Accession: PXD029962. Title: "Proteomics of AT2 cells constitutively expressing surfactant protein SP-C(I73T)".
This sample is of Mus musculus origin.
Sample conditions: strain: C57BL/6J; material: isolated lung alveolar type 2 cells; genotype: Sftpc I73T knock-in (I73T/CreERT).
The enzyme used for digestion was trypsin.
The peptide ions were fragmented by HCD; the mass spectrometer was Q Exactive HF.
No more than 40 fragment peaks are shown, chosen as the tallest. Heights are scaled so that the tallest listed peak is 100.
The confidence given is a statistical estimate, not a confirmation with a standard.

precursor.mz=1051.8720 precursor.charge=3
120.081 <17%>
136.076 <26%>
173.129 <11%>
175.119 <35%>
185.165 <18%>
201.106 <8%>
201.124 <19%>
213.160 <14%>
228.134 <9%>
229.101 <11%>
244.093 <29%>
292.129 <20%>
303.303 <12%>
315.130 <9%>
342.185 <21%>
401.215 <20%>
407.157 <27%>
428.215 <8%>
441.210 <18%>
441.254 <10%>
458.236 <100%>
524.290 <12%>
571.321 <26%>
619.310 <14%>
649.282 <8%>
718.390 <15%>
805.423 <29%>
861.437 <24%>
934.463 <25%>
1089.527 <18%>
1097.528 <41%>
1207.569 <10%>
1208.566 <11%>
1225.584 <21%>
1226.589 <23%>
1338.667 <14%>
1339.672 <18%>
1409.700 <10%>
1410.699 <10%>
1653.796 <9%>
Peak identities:
175.119	y1 +R
401.215	y3 +PE
458.236	y4 +G
571.321	y5 +I
718.390	y6 +F
805.423	y7 +S
934.463	y8 +E
1097.528	y9 +Y
1225.584	y10 +Q
1338.667	y11 +L
1409.700	y12 +A
213.160	b2 +IV
619.310	b5 +YQD
861.437	b7 +IE
1089.527	b9 +PM
441.210	y4-NH3
1207.569	y10-H2O
1208.566	y10-NH3
185.165	a2
173.129	int VT-CO
201.106	int PM-CO
201.124	int VT
228.134	int VQ
229.101	int PM
244.093	int QD
292.129	int YQ
315.130	int QDA
342.185	int PMI
407.157	int YQD
428.215	int QDAL
441.254	int PMIV
120.081	immonium F
136.076	immonium Y
1226.589	y10+i
1339.672	y11+i
1410.699	y12+i
Match: IVYQDIEPMIVTVQDALQYESFIGPER
ID confidence: 0.99
Modified residues: none
Formula: C143H221N33O45S
Precursor mass error: +6.4 ppm
Intensity explained: 95%
Backbone bonds with an ion: 15 of 26
Protein match: Aldehyde oxidase 3 (Aox3, G3X982)
Protein positions: 691-717
Organism: Mus musculus
Measured neutral mass: 3152.594 Da